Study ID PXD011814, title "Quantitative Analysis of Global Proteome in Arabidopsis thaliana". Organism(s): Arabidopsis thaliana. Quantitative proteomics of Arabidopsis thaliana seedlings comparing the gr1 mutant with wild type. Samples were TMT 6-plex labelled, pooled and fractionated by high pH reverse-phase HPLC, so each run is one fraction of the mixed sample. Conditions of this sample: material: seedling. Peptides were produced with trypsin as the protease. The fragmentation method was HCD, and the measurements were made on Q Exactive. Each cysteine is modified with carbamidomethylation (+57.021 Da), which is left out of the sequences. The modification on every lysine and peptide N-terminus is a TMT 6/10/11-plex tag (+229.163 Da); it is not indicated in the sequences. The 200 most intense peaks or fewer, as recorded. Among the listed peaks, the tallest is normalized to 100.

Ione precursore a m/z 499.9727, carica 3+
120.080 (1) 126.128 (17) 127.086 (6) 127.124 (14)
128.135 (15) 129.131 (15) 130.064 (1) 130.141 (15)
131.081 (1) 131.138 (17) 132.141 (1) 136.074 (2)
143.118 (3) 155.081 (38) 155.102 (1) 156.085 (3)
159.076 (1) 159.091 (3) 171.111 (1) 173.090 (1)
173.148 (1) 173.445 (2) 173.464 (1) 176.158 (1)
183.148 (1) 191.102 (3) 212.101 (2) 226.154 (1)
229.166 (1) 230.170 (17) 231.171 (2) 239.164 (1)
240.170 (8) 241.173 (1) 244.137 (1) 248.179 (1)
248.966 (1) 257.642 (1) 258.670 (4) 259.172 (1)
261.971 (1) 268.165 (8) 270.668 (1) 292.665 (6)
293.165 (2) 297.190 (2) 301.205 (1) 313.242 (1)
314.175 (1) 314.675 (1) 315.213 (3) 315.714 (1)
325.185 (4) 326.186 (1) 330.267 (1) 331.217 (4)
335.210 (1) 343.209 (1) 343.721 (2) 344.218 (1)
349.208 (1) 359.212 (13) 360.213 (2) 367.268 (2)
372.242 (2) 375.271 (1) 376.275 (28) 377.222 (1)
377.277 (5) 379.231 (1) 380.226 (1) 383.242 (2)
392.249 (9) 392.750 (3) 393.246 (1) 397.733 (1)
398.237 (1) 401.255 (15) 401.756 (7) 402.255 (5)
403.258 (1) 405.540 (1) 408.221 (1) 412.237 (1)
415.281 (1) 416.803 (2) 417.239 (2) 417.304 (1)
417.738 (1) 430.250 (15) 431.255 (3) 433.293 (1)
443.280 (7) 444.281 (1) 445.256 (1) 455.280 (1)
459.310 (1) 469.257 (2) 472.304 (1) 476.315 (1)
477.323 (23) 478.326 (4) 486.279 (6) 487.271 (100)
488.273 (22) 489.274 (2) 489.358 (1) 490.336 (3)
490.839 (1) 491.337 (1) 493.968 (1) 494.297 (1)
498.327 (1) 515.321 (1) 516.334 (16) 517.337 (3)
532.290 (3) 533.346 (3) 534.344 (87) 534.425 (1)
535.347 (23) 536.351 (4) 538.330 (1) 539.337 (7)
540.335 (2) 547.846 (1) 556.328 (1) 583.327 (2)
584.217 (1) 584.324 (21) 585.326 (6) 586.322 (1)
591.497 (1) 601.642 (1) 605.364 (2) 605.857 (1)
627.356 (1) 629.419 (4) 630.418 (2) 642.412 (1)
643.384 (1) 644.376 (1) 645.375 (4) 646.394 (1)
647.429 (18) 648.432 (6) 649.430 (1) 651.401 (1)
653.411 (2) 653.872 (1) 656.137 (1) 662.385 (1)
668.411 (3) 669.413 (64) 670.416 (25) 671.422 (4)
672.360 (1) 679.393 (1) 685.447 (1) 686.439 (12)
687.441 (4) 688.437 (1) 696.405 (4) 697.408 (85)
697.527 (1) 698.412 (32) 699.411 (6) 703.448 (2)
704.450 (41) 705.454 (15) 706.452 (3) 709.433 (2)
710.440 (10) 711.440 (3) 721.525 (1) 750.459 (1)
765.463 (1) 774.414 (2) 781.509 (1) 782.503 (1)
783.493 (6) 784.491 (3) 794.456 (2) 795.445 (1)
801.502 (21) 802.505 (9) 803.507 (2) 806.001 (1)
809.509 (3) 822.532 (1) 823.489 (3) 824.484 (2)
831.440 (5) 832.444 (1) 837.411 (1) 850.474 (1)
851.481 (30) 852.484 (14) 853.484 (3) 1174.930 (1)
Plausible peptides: {"EAGPLPGLGTK": 0.99}
Modifications: only the fixed ones | Monoisotopic mass: 1496.8968 Da | Intensity explained: 85% | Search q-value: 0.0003
Explained peaks: 126.128 -> reporter, 127.086 -> GP-CO internal, 127.124 -> reporter, 128.135 -> reporter, 129.131 -> reporter, 130.141 -> reporter, 131.081 -> GT-CO internal, 131.138 -> reporter, 132.141 -> reporter iso1, 143.118 -> GL-CO internal, 155.081 -> GP internal, 156.085 -> GP internal iso1, 159.076 -> GT internal, 171.111 -> GL internal, 230.170 -> tag ion, 231.171 -> tag ion iso1, 239.164 -> y(2)^2, 258.670 -> y(3)-H2O^2, 259.172 -> y(3)-H2O^2 iso1, 268.165 -> GPL internal, 315.213 -> y(4)-H2O^2, 315.714 -> y(4)-H2O^2 iso1, 325.185 -> PGLG internal, 326.186 -> PGLG internal iso1, 331.217 -> a(1), 343.721 -> y(5)-H2O^2, 344.218 -> y(5)-NH3^2, 359.212 -> b(1), 360.213 -> b(1) iso1, 376.275 -> y(1), 377.277 -> y(1) iso1, 392.249 -> y(6)-H2O^2, 392.750 -> y(6)-H2O^2 iso1, 401.255 -> y(6)^2, 401.756 -> y(6)^2 iso1, 402.255 -> y(6)^2 iso2, 412.237 -> b(2)-H2O, 430.250 -> b(2), 431.255 -> b(2) iso1, 459.310 -> y(2)-H2O, 469.257 -> b(3)-H2O, 477.323 -> y(2), 478.326 -> y(2) iso1, 487.271 -> b(3), 488.273 -> b(3) iso1, 489.274 -> b(3) iso2, 493.968 -> parent-H2O^3, 494.297 -> parent-NH3^3, 516.334 -> y(3)-H2O, 517.337 -> y(3)-H2O iso1, 534.344 -> y(3), 535.347 -> y(3) iso1, 536.351 -> y(3) iso2, 556.328 -> a(4), 584.324 -> b(4), 585.326 -> b(4) iso1, 629.419 -> y(4)-H2O, 630.418 -> y(4)-H2O iso1, 647.429 -> y(4), 648.432 -> y(4) iso1, 649.430 -> y(4) iso2, 669.413 -> a(5), 670.416 -> a(5) iso1, 671.422 -> a(5) iso2, 679.393 -> b(5)-H2O, 686.439 -> y(5)-H2O, 687.441 -> y(5)-H2O iso1, 697.408 -> b(5), 698.412 -> b(5) iso1, 699.411 -> b(5) iso2, 704.450 -> y(5), 705.454 -> y(5) iso1, 706.452 -> y(5) iso2, 783.493 -> y(6)-H2O, 784.491 -> y(6)-H2O iso1, 794.456 -> b(6), 801.502 -> y(6), 802.505 -> y(6) iso1, 803.507 -> y(6) iso2, 823.489 -> a(7), 851.481 -> b(7), 852.484 -> b(7) iso1, 853.484 -> b(7) iso2